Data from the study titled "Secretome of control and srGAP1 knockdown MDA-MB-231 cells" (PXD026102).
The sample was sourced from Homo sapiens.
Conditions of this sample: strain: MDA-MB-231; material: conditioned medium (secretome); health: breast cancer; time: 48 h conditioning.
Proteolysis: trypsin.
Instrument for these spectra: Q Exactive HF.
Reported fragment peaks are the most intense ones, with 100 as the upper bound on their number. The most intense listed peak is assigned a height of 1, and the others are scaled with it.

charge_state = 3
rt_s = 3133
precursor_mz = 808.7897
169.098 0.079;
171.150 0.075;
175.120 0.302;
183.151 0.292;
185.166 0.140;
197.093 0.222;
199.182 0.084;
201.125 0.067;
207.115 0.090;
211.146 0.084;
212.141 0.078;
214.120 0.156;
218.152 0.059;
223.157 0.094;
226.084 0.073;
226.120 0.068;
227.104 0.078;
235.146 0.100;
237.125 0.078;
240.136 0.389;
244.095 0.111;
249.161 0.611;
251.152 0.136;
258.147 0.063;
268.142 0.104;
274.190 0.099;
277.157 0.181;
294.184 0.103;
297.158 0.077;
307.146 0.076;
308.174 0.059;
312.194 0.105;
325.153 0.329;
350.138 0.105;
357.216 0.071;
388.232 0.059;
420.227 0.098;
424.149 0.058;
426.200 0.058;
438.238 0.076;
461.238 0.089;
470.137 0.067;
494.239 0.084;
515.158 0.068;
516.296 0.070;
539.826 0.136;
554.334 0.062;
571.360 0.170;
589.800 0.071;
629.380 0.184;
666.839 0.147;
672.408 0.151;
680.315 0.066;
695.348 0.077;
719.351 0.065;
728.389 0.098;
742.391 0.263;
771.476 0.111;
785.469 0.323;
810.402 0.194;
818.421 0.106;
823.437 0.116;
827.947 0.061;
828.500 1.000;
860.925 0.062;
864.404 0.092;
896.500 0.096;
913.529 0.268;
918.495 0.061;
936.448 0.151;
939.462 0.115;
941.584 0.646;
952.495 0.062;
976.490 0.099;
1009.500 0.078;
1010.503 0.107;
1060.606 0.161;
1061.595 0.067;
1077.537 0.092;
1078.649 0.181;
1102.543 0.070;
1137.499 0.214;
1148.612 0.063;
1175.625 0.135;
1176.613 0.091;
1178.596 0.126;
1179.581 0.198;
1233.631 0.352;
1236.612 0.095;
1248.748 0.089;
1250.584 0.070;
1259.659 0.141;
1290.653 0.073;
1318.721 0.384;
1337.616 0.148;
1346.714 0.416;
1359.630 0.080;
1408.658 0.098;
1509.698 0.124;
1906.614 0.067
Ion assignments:
y_1 175.120
y_5 571.360
y_6 672.408
y_7 771.476
y_8 828.500
y_9 941.584
y_10 1078.649
y_10 2+ 539.826
y_12 1248.748
b_2 268.142
b_4 494.239
b_6 719.351
b_7 818.421
b_9 976.490
b_10 1077.537
b_11 1176.613
b_12 1233.631
b_13 1346.714
b_14 2+ 742.391
y_5-NH3 554.334
b_18-H2O 2+ 918.495
a_11 1148.612
a_13 1318.721
internal VTG-H2O 240.136
internal VTG 258.147
internal GLH 308.174
Leading candidate: (pyro)-QRPEPQVTGTVGLHLGVTPSVIR
Probability: 99%
Modifications: cyclisation to pyroglutamate on the N-terminus
Formula: C107H178N32O32
Share of listed intensity explained: 39%
Bond coverage: 15 of 22